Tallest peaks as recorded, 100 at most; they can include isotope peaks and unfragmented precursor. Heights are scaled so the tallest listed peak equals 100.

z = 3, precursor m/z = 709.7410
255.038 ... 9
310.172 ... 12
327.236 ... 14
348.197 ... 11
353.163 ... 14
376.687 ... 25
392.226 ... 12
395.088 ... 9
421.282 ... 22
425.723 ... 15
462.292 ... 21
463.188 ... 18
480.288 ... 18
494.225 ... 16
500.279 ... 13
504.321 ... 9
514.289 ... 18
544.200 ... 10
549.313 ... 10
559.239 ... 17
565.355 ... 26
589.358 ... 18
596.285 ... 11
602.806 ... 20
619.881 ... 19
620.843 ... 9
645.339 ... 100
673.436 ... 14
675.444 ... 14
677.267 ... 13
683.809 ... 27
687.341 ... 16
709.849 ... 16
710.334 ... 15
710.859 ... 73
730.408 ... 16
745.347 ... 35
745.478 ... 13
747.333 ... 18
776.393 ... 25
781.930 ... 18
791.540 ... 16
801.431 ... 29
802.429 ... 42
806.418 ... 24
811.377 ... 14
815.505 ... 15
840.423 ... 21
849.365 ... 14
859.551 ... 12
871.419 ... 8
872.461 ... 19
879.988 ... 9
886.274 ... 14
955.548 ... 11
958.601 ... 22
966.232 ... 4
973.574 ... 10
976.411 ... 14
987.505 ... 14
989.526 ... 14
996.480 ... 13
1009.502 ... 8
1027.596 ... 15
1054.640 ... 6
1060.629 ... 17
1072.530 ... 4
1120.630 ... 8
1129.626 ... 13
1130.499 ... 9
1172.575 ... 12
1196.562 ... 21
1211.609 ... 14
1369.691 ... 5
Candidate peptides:
- ALGLPLHLLVNNAGVMLEPR (confidence 0.90)
Modified residues: none
Monoisotopic mass: 2126.2034 Da
Precursor error: -1.1 ppm
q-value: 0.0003
Protein: Polyprenol dehydrogenase (Dhrsx, Q8VBZ0)
Residues: 118-137
Observed mass: 2126.201 Da
Marked peaks:
514.289  y4
645.339  y5
781.930  y14^2
801.431  y7
815.505  b8
872.461  y8

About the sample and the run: The origin of the sample is Mus musculus. Sample conditions: material: sperm from caudal epididymis; time: 8 weeks old; multiplexed genotypes: Tmem232 knockout and wild type. Proteolysis was carried out with trypsin. The experiment used timsTOF Pro as its mass spectrometer. Processing: isotope clusters collapsed and converted to charge 1; other peaks left as measured.